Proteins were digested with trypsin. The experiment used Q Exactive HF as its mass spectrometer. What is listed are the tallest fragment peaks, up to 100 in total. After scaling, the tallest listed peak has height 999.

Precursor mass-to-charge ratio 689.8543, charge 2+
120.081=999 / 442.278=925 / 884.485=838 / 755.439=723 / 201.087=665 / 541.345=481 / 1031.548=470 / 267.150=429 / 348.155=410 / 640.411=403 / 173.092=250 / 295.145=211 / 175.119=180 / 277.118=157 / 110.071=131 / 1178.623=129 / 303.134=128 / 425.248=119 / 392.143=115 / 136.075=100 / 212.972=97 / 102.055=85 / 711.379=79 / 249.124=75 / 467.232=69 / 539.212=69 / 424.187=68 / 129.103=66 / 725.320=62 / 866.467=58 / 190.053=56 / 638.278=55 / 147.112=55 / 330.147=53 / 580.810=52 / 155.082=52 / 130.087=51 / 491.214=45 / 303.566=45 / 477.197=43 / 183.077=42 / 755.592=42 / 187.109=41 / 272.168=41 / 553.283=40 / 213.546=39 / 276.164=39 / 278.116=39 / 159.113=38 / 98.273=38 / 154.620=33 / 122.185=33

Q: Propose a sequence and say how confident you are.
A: AEFFEDVVPAVR 0.99

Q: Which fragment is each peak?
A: Imm-E (102.055); Imm-F (120.081); a2 (173.092); y1 (175.119); b2-H2O (183.077); b2 (201.087); EF-CO internal (249.124); FF-CO internal (267.150); EF internal (277.118); FF internal (295.145); b3-H2O (330.147); b3 (348.155); FED internal (392.143); EFF internal (424.187); y4-NH3 (425.248); y4 (442.278); FEDV internal (491.214); FFED internal (539.212); y5 (541.345); y10-H2O²⁺ (580.810); y6 (640.411); y7 (755.439); y8-H2O (866.467); y8 (884.485); y9 (1031.548); y10 (1178.623)

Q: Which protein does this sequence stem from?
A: Enolase-phosphatase E1 (ENOPH1, Q0VD27), residues 129 to 140.